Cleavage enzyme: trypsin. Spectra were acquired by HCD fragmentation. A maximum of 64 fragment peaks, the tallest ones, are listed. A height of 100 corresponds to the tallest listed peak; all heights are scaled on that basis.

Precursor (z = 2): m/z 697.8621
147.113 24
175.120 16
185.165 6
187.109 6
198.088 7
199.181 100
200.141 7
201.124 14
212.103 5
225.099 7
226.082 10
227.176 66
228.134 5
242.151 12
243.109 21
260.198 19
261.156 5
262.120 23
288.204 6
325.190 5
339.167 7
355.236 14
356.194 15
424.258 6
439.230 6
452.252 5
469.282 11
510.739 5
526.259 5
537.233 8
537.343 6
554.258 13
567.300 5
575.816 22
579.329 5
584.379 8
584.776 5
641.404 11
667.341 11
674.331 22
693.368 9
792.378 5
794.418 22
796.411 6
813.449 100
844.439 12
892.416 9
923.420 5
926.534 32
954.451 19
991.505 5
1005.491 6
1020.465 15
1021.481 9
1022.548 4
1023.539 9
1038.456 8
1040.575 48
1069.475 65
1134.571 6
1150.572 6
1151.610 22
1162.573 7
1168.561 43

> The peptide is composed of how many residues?
It contains 12 residues.

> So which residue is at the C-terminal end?
R = arginine.

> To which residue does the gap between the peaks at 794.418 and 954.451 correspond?
Gap 160.033: cysteine (C) with carbamidomethylation, residue mass 160.031.

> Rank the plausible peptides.
ILVN(deam)C(cam)TNSGFIR
Estimated confidence: confident, 99%
Also possible: none

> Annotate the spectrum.
175.120 (y1) | 199.181 (a2) | 227.176 (b2) | 288.204 (y2) | 579.329 (y5) | 584.776 (y10^2) | 693.368 (y6) | 794.418 (y7) | 954.451 (y8) | 1069.475 (y9)

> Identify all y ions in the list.
y1, y2, y5, y6, y7, y8, y9 and y10.

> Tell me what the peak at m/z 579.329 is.
mz=579.329; ion=y5; description=the last 5 residues (SGFIR), charge 1+

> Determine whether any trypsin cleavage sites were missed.
Missed cleavages: none.